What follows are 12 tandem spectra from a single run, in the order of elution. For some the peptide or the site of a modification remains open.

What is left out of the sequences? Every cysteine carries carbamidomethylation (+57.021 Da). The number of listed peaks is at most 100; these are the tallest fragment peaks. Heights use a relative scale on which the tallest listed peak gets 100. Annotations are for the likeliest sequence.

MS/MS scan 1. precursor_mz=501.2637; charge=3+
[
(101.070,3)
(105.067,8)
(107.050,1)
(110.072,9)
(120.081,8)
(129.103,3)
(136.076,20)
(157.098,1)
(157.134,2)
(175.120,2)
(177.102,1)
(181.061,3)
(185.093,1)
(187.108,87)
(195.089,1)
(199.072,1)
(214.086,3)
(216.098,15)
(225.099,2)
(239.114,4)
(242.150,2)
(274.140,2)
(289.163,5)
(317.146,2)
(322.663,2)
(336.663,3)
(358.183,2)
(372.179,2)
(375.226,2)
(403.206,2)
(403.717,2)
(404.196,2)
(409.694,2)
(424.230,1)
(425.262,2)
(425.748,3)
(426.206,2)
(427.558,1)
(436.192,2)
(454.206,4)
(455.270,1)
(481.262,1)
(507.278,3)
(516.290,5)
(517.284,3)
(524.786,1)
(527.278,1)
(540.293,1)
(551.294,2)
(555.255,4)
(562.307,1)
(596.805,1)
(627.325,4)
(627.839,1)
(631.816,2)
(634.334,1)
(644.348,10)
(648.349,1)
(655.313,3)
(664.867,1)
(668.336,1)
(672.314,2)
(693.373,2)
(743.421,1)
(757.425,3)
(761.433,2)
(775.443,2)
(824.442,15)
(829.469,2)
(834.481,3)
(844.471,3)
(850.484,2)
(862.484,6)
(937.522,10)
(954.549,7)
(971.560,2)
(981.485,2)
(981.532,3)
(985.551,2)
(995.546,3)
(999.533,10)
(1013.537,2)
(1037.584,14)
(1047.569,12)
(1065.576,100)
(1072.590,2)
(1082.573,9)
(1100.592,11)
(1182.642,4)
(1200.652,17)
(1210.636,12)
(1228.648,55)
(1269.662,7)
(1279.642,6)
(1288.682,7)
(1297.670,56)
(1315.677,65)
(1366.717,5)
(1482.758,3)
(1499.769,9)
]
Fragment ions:
- 101.070: imm. Q
- 110.072: imm. H
- 136.076: imm. Y
- 157.098: internal-SP-CO
- 185.093: internal-SP
- 187.108: y(2)+
- 199.072: b(2)-NH3+
- 216.098: b(2)+
- 239.114: internal-TH
- 242.150: internal-IQ
- 274.140: y(3)+
- 317.146: b(3)+
- 403.717: b(7)-H2O++
- 436.192: b(4)-H2O+
- 454.206: b(4)+
- 555.255: b(5)+
- 668.336: b(6)+
- 824.442: b(7)+
- 937.522: b(8)+
- 1037.584: a(9)+
- 1047.569: b(9)-H2O+
- 1065.576: b(9)+
- 1200.652: a(10)+
- 1210.636: b(10)-H2O+
- 1228.648: b(10)+
- 1269.662: y(11)-NH3+
- 1297.670: b(11)-H2O+
- 1315.677: b(11)+
Sequence: SQTHTIRIQYSPA [very strong, 99%]
Monoisotopic mass: 1500.7685 Da | Neutral mass: 1500.769 Da

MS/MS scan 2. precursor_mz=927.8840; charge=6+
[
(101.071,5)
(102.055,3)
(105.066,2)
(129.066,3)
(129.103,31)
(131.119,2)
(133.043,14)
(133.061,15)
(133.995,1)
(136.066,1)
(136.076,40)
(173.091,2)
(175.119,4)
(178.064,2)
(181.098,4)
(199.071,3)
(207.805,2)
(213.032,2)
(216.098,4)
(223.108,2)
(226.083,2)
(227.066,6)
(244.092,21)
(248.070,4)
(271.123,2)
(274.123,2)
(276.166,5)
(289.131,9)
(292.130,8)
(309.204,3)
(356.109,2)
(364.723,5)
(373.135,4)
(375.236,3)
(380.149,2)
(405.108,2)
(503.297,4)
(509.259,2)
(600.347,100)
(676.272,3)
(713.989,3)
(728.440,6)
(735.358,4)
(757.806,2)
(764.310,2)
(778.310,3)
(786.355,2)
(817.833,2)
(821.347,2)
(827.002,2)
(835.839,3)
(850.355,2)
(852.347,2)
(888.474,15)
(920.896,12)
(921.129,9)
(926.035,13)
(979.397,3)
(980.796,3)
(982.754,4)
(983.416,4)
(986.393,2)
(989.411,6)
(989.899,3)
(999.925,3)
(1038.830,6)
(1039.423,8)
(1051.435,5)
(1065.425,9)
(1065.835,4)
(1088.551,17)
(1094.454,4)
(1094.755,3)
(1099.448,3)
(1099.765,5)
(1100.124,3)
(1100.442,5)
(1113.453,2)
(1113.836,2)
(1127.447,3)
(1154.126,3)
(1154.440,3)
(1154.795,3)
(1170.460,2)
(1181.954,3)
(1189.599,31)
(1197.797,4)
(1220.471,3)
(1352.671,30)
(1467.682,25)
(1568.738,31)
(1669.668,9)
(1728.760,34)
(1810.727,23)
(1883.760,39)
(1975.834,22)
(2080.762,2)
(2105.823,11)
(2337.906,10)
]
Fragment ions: none
Sequence: unassigned
Neutral mass: 5561.260 Da

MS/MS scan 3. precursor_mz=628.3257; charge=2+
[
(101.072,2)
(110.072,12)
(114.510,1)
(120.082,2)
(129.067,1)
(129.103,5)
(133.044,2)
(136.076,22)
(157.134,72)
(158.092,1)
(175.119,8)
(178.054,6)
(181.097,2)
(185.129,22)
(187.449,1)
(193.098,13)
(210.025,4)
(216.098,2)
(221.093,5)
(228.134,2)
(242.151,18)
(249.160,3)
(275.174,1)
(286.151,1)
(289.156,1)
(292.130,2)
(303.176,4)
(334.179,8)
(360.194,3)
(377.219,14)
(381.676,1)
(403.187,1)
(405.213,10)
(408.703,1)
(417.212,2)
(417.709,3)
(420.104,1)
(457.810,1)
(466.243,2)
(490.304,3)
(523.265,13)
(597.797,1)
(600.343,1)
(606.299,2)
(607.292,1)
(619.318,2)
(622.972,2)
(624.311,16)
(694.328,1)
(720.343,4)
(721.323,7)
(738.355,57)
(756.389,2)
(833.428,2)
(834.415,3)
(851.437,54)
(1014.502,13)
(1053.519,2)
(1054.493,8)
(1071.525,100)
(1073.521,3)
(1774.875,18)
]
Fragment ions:
- 101.072: imm. Q
- 136.076: imm. Y
- 157.134: a(2)+
- 158.092: y(1)-NH3+
- 175.119: y(1)+
- 185.129: b(2)+
- 193.098: internal-GY-CO
- 216.098: internal-NT
- 221.093: internal-GY
- 228.134: internal-LN
- 242.151: b(3)+
- 286.151: y(2)-NH3+
- 292.130: internal-YQ
- 303.176: y(2)+
- 334.179: internal-IGY
- 377.219: a(4)+
- 405.213: b(4)+
- 417.709: y(7)-NH3++
- 466.243: y(3)+
- 523.265: y(4)+
- 606.299: y(5)-H2O+
- 619.318: precursor-H2O++
- 624.311: y(5)+
- 720.343: y(6)-H2O+
- 721.323: y(6)-NH3+
- 738.355: y(6)+
- 833.428: y(7)-H2O+
- 834.415: y(7)-NH3+
- 851.437: y(7)+
- 1014.502: y(8)+
- 1053.519: y(9)-H2O+
- 1054.493: y(9)-NH3+
- 1071.525: y(9)+
Sequence: AIGYLNTGYQR [very strong, 99%]
Monoisotopic mass: 1254.6357 Da | Neutral mass: 1254.637 Da

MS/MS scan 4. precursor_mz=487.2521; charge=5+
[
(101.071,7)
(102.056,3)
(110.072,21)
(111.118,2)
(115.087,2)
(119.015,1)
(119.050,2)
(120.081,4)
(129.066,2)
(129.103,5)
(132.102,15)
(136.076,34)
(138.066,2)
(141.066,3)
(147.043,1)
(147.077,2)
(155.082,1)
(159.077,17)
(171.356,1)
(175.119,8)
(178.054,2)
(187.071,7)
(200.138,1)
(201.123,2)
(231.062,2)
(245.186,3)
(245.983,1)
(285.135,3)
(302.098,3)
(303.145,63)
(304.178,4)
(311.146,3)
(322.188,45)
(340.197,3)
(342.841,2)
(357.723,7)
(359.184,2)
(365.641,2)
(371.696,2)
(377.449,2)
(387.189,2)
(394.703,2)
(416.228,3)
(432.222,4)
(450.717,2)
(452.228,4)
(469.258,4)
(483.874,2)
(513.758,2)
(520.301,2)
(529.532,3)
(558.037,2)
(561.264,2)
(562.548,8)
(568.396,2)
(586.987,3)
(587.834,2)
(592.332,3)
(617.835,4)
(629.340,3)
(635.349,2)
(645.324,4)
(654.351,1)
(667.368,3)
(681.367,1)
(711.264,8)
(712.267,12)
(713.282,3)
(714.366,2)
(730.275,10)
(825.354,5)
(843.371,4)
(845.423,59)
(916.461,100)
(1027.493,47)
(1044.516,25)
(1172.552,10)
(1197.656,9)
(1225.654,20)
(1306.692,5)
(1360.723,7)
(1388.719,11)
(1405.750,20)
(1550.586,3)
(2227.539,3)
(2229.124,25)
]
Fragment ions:
- 101.071: imm. Q
- 102.056: imm. E
- 129.066: internal-AG
- 136.076: imm. Y
- 159.077: a(2)+
- 175.119: y(1)+
- 187.071: b(2)+
- 231.062: internal-DD
- 302.098: b(3)+
- 359.184: y(6)++
- 394.703: y(7)++
- 432.222: y(4)+
- 513.758: y(10)-H2O++
- 561.264: y(5)+
- 592.332: y(16)+++
- 845.423: y(8)+
- 916.461: y(9)+
- 1027.493: y(10)-NH3+
- 1044.516: y(10)+
- 1197.656: a(11)+
- 1225.654: b(11)+
- 1360.723: a(12)+
- 1388.719: b(12)+
- 2229.124: y(20)-NH3+
Sequence: DADDLQKRLAVYQAGAREGAER [very strong, 99%]
Monoisotopic mass: 2431.2204 Da | Neutral mass: 2431.224 Da

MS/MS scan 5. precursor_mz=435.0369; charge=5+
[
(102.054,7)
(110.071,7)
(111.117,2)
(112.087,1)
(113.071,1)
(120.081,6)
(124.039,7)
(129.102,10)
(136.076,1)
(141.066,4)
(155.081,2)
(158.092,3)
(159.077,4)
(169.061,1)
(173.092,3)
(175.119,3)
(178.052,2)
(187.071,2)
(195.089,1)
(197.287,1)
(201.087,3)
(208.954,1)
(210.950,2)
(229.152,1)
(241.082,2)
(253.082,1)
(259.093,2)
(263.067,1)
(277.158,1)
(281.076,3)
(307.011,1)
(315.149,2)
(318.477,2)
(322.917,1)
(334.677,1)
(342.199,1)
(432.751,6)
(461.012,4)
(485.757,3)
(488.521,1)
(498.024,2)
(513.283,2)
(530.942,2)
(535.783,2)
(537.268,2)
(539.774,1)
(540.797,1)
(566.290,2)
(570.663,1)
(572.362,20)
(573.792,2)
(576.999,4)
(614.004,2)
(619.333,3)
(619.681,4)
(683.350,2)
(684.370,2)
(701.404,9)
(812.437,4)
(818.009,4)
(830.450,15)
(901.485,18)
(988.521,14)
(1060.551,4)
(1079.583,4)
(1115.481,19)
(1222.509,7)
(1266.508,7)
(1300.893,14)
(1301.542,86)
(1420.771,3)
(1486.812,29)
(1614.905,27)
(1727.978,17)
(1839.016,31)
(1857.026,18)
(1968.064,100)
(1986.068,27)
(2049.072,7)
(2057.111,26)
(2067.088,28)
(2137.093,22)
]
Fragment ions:
- 102.054: imm. E
- 112.087: imm. R-NH3
- 141.066: internal-SA-H2O
- 158.092: a(2)+
- 159.077: internal-SA
- 169.061: b(2)-NH3+
- 173.092: internal-AE-CO
- 175.119: y(1)+
- 201.087: internal-AE
- 241.082: internal-EE-H2O
- 259.093: internal-EE
- 342.199: y(5)-H2O++
- 485.757: y(8)-H2O++
- 572.362: y(4)+
- 573.792: y(10)++
- 619.681: y(16)+++
- 684.370: y(5)-NH3+
- 701.404: y(5)+
- 812.437: y(6)-H2O+
- 830.450: y(6)+
- 901.485: y(7)+
- 988.521: y(8)+
- 1486.812: y(13)+
- 1614.905: y(14)+
- 1727.978: y(15)+
- 1839.016: y(16)-H2O+
- 1857.026: y(16)+
- 1968.064: y(17)-H2O+
- 1986.068: y(17)+
- 2057.111: y(18)+
Sequence: NAEELKARISASAEELRQR [very strong, 99%]
Monoisotopic mass: 2170.1454 Da | Neutral mass: 2170.148 Da

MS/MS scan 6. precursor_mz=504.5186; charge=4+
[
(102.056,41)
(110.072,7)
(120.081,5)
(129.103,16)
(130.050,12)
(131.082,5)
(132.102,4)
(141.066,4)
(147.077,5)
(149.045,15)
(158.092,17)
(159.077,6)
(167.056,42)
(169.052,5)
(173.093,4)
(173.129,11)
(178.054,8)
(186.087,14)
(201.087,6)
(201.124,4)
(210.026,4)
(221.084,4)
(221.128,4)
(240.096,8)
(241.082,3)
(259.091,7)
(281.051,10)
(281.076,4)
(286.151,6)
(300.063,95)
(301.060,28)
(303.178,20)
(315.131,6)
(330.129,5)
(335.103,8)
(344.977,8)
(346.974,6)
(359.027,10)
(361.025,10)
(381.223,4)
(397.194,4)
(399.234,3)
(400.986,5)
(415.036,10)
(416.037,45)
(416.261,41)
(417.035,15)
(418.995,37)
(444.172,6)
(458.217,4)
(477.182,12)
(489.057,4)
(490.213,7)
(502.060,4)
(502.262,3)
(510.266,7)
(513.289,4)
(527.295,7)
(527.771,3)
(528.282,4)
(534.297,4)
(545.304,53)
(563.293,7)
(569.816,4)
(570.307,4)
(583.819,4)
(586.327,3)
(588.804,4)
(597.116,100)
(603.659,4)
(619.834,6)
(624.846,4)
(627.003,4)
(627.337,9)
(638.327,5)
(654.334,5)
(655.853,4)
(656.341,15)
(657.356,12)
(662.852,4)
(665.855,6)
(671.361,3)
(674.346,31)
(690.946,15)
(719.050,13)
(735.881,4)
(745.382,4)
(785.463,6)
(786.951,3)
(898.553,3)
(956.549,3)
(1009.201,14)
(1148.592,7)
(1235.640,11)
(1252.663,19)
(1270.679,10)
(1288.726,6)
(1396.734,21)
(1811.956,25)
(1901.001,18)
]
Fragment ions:
- 102.056: imm. E
- 130.050: y(1)-NH3+
- 147.077: y(1)+
- 158.092: a(2)+
- 186.087: b(2)+
- 286.151: y(2)-NH3+
- 303.178: y(2)+
- 315.131: b(3)+
- 330.129: internal-AEE
- 399.234: y(3)-NH3+
- 416.261: y(3)+
- 444.172: b(4)+
- 513.289: b(9)++
- 527.295: y(4)-H2O+
- 528.282: y(4)-NH3+
- 545.304: y(4)+
- 656.341: y(5)-H2O+
- 662.852: b(13)-NH3++
- 665.855: y(12)++
- 671.361: b(13)++
- 674.346: y(5)+
- 735.881: b(14)++
- 745.382: y(6)+
- 1252.663: b(12)-H2O+
- 1270.679: b(12)+
- 1811.956: y(16)-H2O+
- 1901.001: y(17)+
Sequence: NAEELKARISASAEELRQ [very strong, 99%]
Monoisotopic mass: 2014.0443 Da | Neutral mass: 2014.045 Da

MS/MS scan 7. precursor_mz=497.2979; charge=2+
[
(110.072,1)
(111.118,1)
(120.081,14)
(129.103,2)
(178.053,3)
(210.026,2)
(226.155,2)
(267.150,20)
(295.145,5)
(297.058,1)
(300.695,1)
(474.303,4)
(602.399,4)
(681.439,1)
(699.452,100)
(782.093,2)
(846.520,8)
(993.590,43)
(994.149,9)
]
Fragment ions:
- 120.081: imm. F
- 226.155: internal-PK
- 267.150: a(2)+
- 295.145: b(2)+
- 474.303: y(4)+
- 602.399: y(5)+
- 681.439: y(6)-H2O+
- 699.452: y(6)+
- 846.520: y(7)+
- 993.590: precursor+
Sequence: FFPKSRIV [strong, 95%]
Monoisotopic mass: 992.5807 Da | Neutral mass: 992.581 Da

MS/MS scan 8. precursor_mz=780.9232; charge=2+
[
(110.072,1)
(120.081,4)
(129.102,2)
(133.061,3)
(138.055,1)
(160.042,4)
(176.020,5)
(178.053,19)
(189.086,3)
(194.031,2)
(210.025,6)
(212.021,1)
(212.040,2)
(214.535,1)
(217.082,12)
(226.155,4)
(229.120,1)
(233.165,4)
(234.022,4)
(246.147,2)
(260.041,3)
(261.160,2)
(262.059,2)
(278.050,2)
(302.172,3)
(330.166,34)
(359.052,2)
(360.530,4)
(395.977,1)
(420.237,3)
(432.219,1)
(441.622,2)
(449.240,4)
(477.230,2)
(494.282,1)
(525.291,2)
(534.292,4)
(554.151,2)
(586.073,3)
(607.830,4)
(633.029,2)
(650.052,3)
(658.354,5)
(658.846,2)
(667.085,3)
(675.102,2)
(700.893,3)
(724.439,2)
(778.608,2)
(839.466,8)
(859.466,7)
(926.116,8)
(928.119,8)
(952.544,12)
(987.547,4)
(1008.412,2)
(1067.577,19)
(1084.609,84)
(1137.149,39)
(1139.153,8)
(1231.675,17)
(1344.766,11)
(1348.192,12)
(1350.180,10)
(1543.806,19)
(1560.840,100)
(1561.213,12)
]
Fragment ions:
- 120.081: imm. F
- 133.061: y(1)+
- 189.086: a(2)+
- 217.082: b(2)+
- 229.120: y(2)-NH3+
- 246.147: y(2)+
- 302.172: a(3)+
- 330.166: b(3)+
- 449.240: a(4)+
- 477.230: b(4)+
- 494.282: y(8)++
- 534.292: y(9)-NH3++
- 607.830: y(10)-NH3++
- 658.354: b(11)++
- 859.466: y(7)+
- 987.547: y(8)+
- 1067.577: y(9)-NH3+
- 1084.609: y(9)+
- 1231.675: y(10)+
- 1344.766: y(11)+
- 1560.840: precursor+
Sequence: TDLFPKTRIQDLN [very strong, 99%]
Monoisotopic mass: 1559.8308 Da | Neutral mass: 1559.832 Da

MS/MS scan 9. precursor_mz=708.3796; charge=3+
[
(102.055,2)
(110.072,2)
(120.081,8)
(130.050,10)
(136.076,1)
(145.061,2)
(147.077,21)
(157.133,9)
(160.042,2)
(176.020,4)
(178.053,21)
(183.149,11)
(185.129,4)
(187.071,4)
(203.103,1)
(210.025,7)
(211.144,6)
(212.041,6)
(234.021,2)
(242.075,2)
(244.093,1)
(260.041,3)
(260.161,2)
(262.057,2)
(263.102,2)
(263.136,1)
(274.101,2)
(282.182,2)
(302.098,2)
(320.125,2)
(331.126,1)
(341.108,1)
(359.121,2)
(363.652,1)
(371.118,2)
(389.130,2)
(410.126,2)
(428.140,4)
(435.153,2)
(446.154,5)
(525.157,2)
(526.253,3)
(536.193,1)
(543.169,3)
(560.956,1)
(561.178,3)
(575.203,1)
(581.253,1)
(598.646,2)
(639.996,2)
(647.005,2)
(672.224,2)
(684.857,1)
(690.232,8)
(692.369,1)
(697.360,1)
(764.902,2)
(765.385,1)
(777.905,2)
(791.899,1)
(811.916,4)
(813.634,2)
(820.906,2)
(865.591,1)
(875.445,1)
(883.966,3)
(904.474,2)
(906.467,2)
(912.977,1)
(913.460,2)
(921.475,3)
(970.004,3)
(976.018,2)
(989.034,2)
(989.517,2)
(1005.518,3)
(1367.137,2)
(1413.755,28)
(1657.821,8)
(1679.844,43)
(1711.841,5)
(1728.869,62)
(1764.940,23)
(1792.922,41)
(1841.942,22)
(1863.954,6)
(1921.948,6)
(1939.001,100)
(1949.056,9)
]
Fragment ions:
- 102.055: imm. E
- 130.050: y(1)-NH3+
- 147.077: y(1)+
- 157.133: a(2)+
- 183.149: internal-PL-CO
- 185.129: b(2)+
- 187.071: internal-EG
- 211.144: internal-PL
- 260.161: y(2)+
- 282.182: b(3)+
- 526.253: internal-PLAED
- 647.005: y(18)+++
- 692.369: b(7)-H2O+
- 764.902: y(14)++
- 820.906: y(15)-NH3++
- 912.977: y(17)-NH3++
- 921.475: y(17)++
- 970.004: y(18)++
- 989.034: b(19)++
- 1005.518: y(19)++
- 1413.755: y(13)+
- 1657.821: y(15)+
- 1711.841: y(16)-NH3+
- 1728.869: y(16)+
- 1841.942: y(17)+
- 1863.954: b(18)+
- 1921.948: y(18)-NH3+
- 1939.001: y(18)+
Sequence: LAPLAEDVRGNLRGNTEGLQ [strong, 90%]
Monoisotopic mass: 2122.1131 Da | Neutral mass: 2122.117 Da

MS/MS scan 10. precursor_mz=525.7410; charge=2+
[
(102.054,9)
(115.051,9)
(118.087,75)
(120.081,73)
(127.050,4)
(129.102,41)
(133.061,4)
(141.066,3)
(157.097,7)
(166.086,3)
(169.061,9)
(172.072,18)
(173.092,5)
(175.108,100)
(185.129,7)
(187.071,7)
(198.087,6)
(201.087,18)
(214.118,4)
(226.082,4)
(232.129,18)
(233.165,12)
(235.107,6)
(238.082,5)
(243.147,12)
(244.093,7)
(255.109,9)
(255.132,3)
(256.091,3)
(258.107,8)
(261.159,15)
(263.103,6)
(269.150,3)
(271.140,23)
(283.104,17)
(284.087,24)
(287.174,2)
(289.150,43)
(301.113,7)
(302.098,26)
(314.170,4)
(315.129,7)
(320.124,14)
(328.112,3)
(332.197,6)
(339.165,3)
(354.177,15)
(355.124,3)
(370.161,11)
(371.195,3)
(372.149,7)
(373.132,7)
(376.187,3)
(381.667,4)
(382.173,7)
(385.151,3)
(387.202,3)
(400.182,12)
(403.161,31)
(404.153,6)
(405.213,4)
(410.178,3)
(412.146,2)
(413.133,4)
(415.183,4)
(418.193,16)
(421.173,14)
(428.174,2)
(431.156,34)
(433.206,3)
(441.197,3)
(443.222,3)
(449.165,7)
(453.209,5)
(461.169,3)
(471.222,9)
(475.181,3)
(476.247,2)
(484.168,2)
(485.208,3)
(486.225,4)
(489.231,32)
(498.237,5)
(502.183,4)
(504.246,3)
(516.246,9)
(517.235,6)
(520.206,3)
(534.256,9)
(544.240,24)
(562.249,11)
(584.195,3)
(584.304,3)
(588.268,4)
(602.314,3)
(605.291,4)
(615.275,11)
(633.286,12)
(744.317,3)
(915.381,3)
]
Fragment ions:
- 102.054: a(1)+
- 115.051: internal-GG
- 118.087: y(1)+
- 120.081: imm. F
- 157.097: y(2)-H2O+
- 169.061: b(2)-H2O+
- 172.072: internal-GGG
- 173.092: internal-AE-CO
- 175.108: y(2)+
- 185.129: internal-LA
- 187.071: b(2)+
- 201.087: internal-AE
- 214.118: y(3)-H2O+
- 226.082: internal-EGG-H2O
- 232.129: y(3)+
- 233.165: internal-FL-CO
- 235.107: internal-DF-CO
- 244.093: internal-EGG
- 258.107: internal-AEG
- 261.159: internal-FL
- 263.103: internal-DF
- 271.140: y(4)-H2O+
- 284.087: b(3)-H2O+
- 289.150: y(4)+
- 301.113: internal-EGGG
- 302.098: b(3)+
- 314.170: internal-LAE
- 315.129: internal-AEGG
- 320.124: internal-GDF
- 332.197: internal-FLA
- 376.187: internal-DFL
- 400.182: y(5)-H2O+
- 418.193: y(5)+
- 421.173: a(4)+
- 431.156: b(4)-H2O+
- 433.206: internal-GDFL
- 449.165: b(4)+
- 471.222: y(6)-H2O+
- 489.231: y(6)+
- 534.256: a(5)+
- 544.240: b(5)-H2O+
- 562.249: b(5)+
- 584.304: y(7)-H2O+
- 602.314: y(7)+
- 605.291: a(6)+
- 615.275: b(6)-H2O+
- 633.286: b(6)+
- 744.317: b(7)-H2O+
- 915.381: b(10)-H2O+
Sequence: EGDFLAEGGGV [very strong, 99%]
Monoisotopic mass: 1049.4666 Da | Neutral mass: 1049.467 Da

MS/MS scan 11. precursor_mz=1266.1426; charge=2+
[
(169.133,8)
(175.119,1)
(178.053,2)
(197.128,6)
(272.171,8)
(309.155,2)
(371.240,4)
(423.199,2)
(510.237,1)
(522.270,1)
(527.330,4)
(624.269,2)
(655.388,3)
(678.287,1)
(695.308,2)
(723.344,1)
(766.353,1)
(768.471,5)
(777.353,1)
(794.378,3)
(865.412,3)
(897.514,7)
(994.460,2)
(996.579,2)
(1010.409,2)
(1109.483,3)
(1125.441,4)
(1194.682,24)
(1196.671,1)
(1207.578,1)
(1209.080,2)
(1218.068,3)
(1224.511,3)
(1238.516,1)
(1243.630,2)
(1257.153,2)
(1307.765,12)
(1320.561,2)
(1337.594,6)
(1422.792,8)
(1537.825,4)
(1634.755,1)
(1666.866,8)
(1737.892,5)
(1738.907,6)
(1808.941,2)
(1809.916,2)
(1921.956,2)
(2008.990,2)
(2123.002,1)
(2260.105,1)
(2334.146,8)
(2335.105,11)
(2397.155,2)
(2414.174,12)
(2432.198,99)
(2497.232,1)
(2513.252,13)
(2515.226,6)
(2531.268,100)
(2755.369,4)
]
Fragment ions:
- 169.133: a(2)+
- 175.119: y(1)+
- 197.128: b(2)+
- 272.171: y(2)+
- 309.155: internal-PPN
- 371.240: y(3)+
- 423.199: internal-PPNN
- 522.270: b(5)+
- 527.330: y(5)+
- 624.269: internal-PPNNSN
- 655.388: y(6)+
- 723.344: b(7)+
- 768.471: y(7)+
- 777.353: b(8)-NH3+
- 794.378: b(8)+
- 865.412: b(9)+
- 897.514: y(8)+
- 994.460: b(10)+
- 996.579: y(9)+
- 1109.483: b(11)+
- 1194.682: y(11)+
- 1224.511: b(12)+
- 1307.765: y(12)+
- 1320.561: b(13)-NH3+
- 1337.594: b(13)+
- 1422.792: y(13)+
- 1537.825: y(14)+
- 1634.755: b(16)+
- 1666.866: y(15)+
- 1737.892: y(16)+
- 1738.907: y(16)+ iso1
- 1808.941: y(17)+
- 2260.105: b(22)+
- 2414.174: y(23)-H2O+
- 2432.198: y(23)+
- 2531.268: precursor+
Sequence: VPPNNSNAAEDDLPTVELQGVVPR [very strong, 99%]
Monoisotopic mass: 2530.2663 Da | Neutral mass: 2530.271 Da

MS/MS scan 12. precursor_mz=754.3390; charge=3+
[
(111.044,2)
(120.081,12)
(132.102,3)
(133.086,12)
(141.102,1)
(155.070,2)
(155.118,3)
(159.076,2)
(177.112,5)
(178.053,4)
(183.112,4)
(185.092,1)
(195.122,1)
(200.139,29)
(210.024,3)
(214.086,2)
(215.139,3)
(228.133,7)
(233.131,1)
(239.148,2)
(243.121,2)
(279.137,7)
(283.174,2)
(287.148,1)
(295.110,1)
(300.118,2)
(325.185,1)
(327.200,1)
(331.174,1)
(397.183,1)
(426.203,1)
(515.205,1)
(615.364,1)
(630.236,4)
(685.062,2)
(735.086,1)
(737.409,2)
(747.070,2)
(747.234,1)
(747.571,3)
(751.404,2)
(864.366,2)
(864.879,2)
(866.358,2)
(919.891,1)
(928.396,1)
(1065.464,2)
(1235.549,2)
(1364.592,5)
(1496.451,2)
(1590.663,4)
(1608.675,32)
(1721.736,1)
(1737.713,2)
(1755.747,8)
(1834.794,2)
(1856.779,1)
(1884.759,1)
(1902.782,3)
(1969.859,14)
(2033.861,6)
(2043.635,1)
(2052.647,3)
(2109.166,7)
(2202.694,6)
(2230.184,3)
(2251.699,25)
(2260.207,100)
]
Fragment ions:
- 120.081: imm. F
- 132.102: y(1)+
- 200.139: a(2)+
- 215.139: y(2)-CH4SO+
- 228.133: b(2)+
- 279.137: y(2)+
- 325.185: b(3)+
- 426.203: y(3)+
- 1969.859: y(18)-CH4SO+
- 2033.861: y(18)+
Sequence: NLPSDSQDLGQHGLEEDFM[Oxidation]L [strong, 90%]
Monoisotopic mass: 2259.9954 Da | Neutral mass: 2259.995 Da

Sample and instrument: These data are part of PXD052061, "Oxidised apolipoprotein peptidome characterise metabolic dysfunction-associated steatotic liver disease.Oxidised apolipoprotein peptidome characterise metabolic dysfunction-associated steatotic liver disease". Source organism: Homo sapiens. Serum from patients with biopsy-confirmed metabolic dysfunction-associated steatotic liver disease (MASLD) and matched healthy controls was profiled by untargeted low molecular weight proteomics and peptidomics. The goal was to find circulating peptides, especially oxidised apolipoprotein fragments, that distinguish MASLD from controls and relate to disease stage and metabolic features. The sample: material: serum. Data were acquired on peptides that had not been treated with a protease. Mass spectrometer used: Q Exactive.